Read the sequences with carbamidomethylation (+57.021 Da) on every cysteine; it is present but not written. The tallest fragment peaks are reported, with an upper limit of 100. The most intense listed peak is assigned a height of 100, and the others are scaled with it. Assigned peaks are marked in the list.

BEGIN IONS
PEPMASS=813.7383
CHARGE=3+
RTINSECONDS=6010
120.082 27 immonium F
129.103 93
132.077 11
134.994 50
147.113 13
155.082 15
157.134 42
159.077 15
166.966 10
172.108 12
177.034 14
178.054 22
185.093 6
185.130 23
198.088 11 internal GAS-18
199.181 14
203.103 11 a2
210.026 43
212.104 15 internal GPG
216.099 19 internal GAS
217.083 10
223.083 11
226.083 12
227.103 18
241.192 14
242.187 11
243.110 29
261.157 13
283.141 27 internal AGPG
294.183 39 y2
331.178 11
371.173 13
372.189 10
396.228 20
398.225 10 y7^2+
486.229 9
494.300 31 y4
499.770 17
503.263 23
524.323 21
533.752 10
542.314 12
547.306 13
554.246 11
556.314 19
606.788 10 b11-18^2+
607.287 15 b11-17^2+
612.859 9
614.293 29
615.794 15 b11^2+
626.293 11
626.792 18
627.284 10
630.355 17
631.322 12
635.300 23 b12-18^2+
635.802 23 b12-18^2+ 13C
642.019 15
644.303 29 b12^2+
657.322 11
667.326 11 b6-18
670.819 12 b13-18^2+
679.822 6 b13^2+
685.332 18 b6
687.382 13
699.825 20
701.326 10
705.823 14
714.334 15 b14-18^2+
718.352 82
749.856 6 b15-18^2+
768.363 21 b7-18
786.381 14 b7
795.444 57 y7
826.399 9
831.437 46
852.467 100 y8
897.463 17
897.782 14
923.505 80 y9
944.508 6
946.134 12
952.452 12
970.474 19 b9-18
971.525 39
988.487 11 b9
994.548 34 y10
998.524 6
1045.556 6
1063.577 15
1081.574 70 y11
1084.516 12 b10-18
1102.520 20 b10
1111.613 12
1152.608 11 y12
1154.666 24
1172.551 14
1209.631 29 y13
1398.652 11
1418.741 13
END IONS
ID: ETGFHLTTTNQGASAAGPGFSLKF (0.90)
Mass error: +2.6 ppm | Matched intensity: 41% | Bond coverage: 13 of 23 | Order not fixed by the main ion series: E1-L6, P18-F20, S21-L22, K23-F24

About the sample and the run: Source species: Homo sapiens. Fragmentation | HCD.